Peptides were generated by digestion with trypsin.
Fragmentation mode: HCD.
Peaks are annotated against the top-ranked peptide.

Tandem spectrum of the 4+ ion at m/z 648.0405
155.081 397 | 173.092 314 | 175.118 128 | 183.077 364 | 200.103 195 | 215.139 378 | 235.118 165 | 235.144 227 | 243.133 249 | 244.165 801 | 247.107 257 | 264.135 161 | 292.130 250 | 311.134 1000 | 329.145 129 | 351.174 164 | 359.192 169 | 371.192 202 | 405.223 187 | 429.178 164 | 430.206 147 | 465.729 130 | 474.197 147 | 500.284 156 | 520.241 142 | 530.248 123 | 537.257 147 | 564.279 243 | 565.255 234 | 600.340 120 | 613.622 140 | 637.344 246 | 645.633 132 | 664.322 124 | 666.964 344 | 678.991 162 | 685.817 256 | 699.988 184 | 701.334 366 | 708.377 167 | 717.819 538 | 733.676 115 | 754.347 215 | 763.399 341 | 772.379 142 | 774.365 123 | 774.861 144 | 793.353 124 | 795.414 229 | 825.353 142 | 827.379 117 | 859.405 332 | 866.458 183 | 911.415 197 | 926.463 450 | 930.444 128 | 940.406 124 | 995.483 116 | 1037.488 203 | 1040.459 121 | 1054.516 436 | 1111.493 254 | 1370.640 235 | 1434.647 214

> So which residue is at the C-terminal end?
Arginine, symbol R.

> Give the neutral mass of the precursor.
From (m/z − 1.00728) × 4 we get 2588.133 Da.

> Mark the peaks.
{"a2": 173.092, "y1": 175.118, "b2-H2O": 183.077, "b3-H2O": 311.134, "b3": 329.145, "y5(2+)": 351.174, "int GPHL": 405.223, "y7(2+)": 430.206, "y8(2+)": 465.729, "b4-H2O": 474.197, "y4-CH4SO": 500.284, "y9(2+)": 530.248, "y4": 564.279, "y16(3+)": 613.622, "y5-CH4SO": 637.344, "y17(3+)": 666.964, "y12-CH4SO(2+)": 685.817, "y18(3+)": 699.988, "y5": 701.334, "y6-CH4SO": 708.377, "y12(2+)": 717.819, "y19(3+)": 754.347, "y6": 772.379, "y13(2+)": 774.365, "y13(2+) M+1": 774.861, "y7-CH4SO": 795.414, "y7": 859.405, "y16-NH3(2+)": 911.415, "y8": 930.444, "y18-H2O(2+)": 1040.459, "y12-CH4SO": 1370.640, "y12": 1434.647}

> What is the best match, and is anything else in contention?
EAQYVC(+57.02)GPHLPYDEASAHEM(+15.99)IR [0.99]
Looks chimeric with: LEQYYQIDPK (2+, m/z 648.83): b2 243.133, y2 244.165, y3 359.192, b3 371.192, y5 600.340, y6 763.399, y7 926.463, y8 1054.516